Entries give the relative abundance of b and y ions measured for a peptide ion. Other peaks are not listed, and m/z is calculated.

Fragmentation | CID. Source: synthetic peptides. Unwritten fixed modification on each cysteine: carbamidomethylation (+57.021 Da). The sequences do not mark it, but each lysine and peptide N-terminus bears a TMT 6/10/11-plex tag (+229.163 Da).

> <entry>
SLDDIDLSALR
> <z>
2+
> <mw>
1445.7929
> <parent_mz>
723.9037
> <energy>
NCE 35
317.2022; 5 = b1
430.2863; 5 = b2
446.2722; 2 = y4
545.3132; 38 = b3
559.3562; 100 = y5
660.3402; 54 = b4
674.3832; 4 = y6
773.4243; 8 = b5
787.4672; 42 = y7
888.4512; 87 = b6
902.4942; 34 = y8
1001.5353; 5 = b7
1017.5211; 6 = y9
1088.5673; 3 = b8
1130.6052; 5 = y10
1159.6044; 5 = b9
1272.6885; 8 = b10
$$$$

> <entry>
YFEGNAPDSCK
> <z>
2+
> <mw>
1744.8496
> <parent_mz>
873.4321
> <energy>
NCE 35
376.2757; 10 = y1
393.2336; 19 = b1
536.3064; 7 = y2
540.3019; 16 = b2
623.3384; 100 = y3
669.3445; 39 = b3
726.3660; 11 = b4
738.3654; 4 = y4
835.4181; 71 = y5
840.4089; 43 = b5
906.4553; 20 = y6
911.4460; 46 = b6
1008.4988; 2 = b7
1020.4982; 8 = y7
1077.5197; 43 = y8
1123.5258; 70 = b8
1206.5623; 13 = y9
1210.5577; 3 = b9
1353.6306; 22 = y10
1370.5884; 3 = b10
$$$$

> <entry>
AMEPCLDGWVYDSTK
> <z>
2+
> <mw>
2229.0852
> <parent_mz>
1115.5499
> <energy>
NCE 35
376.2757; 6 = y1
432.2478; 12 = b2
477.3234; 5 = y2
561.2904; 56 = b3
564.3555; 61 = y3
592.8111; 3 = y8(2+)
658.3431; 4 = b4
679.3824; 10 = y4
818.3738; 7 = b5
835.4083; 6 = y12(2+)
842.4457; 27 = y5
931.4579; 7 = b6
941.5141; 17 = y6
1046.4849; 100 = b7
1103.5062; 3 = b8
1127.5934; 4 = y7
1184.6149; 91 = y8
1289.5856; 12 = b9
1299.6418; 9 = y9
1388.6541; 14 = b10
1412.7260; 5 = y10
1551.7173; 5 = b11
1572.7566; 3 = y11
1666.7443; 36 = b12
1669.8093; 45 = y12
1798.8519; 2 = y13
1854.8240; 2 = b14
1929.8925; 4 = y14
$$$$

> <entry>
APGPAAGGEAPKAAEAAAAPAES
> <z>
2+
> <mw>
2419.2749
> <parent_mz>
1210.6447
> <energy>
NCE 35
403.1823; 2 = y4
623.3714; 2 = b5
694.4086; 3 = b6
731.9246; 3 = b12(2+)
767.4431; 3 = b13(2+)
802.9617; 3 = b14(2+)
808.4515; 1 = b8
867.4830; 13 = b15(2+)
903.0015; 15 = b16(2+)
937.4941; 7 = b9
938.5201; 30 = b17(2+)
974.0386; 61 = b18(2+)
1008.5312; 16 = b10
1009.5572; 100 = b19(2+)
1012.0183; 2 = y21(2+)
1058.0836; 1 = b20(2+)
1060.5447; 14 = y22(2+)
1093.6022; 6 = b21(2+)
1105.5840; 2 = b11
1158.1234; 21 = b22(2+)
1412.7583; 5 = y13
1462.8418; 1 = b12
1483.7954; 2 = y14
1533.8789; 1 = b13
1604.9160; 1 = b14
1726.8809; 2 = y17
1733.9586; 2 = b15
1797.9180; 1 = y18
1804.9957; 1 = b16
1876.0328; 1 = b17
1947.0699; 2 = b18
$$$$

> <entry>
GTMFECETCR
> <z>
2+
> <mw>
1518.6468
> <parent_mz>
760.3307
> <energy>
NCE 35
287.1917; 12 = b1
335.1496; 4 = y2
388.2393; 19 = b2
427.6602; 1 = y6(2+)
436.1973; 36 = y3
501.1944; 5 = y7(2+)
519.2798; 32 = b3
565.2399; 10 = y4
566.7147; 3 = y8(2+)
666.3483; 38 = b4
725.2705; 78 = y5
795.3909; 100 = b5
854.3131; 19 = y6
955.4215; 30 = b6
1001.3815; 34 = y7
1084.4641; 68 = b7
1132.4220; 27 = y8
1185.5117; 26 = b8
1233.4697; 17 = y9
1345.5424; 26 = b9
$$$$

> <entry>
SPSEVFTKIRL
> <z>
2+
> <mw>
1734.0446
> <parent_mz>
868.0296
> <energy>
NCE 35
288.2030; 2 = y2
317.2022; 27 = b1
401.2871; 2 = y3
414.2550; 1 = b2
430.3000; 2 = y5(2+)
501.2870; 4 = b3
553.3684; 7 = y7(2+)
617.8896; 2 = y8(2+)
630.3297; 30 = b4
661.4057; 1 = y9(2+)
667.8896; 11 = b8(2+)
709.9321; 55 = y10(2+)
724.4317; 10 = b9(2+)
729.3980; 13 = b5
758.5450; 7 = y4
802.4822; 100 = b10(2+)
876.4664; 4 = b6
977.5141; 3 = b7
1006.6611; 21 = y6
1105.7295; 29 = y7
1234.7721; 5 = y8
1321.8041; 4 = y9
1334.7720; 3 = b8
1418.8568; 82 = y10
1447.8561; 5 = b9
$$$$

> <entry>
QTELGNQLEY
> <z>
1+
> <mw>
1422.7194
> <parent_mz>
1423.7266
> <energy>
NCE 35
459.2765; 3 = b2
588.3190; 22 = b3
701.4031; 21 = b4
758.4246; 10 = b5
836.4149; 1 = y7
872.4675; 24 = b6
1000.5261; 58 = b7
1066.5051; 2 = y9
1113.6101; 52 = b8
1242.6527; 100 = b9
$$$$

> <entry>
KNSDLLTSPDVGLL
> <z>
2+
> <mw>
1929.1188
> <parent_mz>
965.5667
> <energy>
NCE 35
587.4281; 3 = b1
613.3555; 17 = y6
615.8765; 14 = b7(2+)
659.3926; 19 = b8(2+)
700.3876; 6 = y7
701.4710; 3 = b2
707.9189; 2 = b9(2+)
765.4324; 100 = b10(2+)
788.5031; 1 = b3
801.4352; 12 = y8
814.9666; 38 = b11(2+)
843.4774; 63 = b12(2+)
900.0194; 77 = b13(2+)
903.5300; 26 = b4
914.5193; 1 = y9
1016.6141; 10 = b5
1027.6034; 3 = y10
1129.6981; 23 = b6
1229.6624; 1 = y12
1230.7458; 16 = b7
1317.7778; 25 = b8
1529.8575; 2 = b10
$$$$